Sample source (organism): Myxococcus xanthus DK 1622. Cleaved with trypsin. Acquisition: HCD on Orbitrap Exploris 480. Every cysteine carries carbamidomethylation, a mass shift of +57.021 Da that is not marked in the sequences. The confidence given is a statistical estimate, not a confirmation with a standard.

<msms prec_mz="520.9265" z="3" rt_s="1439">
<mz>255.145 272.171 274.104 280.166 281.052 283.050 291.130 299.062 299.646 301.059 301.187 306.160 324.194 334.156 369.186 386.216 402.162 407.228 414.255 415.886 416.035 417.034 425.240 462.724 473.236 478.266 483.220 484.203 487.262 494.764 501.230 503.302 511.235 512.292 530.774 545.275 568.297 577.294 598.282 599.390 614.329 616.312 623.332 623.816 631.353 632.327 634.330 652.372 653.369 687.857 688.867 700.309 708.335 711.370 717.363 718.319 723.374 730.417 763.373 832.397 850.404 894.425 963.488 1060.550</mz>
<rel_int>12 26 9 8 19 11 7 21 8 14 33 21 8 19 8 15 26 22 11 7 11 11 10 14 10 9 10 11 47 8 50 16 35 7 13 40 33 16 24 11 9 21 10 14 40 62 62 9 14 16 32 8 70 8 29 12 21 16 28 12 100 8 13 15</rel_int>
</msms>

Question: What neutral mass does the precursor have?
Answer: It is 1559.758 Da, since (m/z − 1.00728) × 3 gives that value.

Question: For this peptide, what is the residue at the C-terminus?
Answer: Arginine [R].

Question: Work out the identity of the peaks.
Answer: y2-NH3 (255.145); y2 (272.171); b3 (274.104); y3-NH3 (369.186); y3 (386.216); b4 (402.162); a5 (473.236); b5-H2O (483.220); b5-NH3 (484.203); y4 (487.262); b5 (501.230); y9^2 (530.774); b6 (598.282); y5 (634.330); b7 (711.370); y6 (763.373); y7-H2O (832.397); y7 (850.404); y8 (963.488); y9 (1060.550)

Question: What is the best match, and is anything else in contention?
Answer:
1) SEGQVPISEFTNPR [0.99]

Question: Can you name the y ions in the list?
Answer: y2, y3, y4, y5, y6, y7, y8 and y9.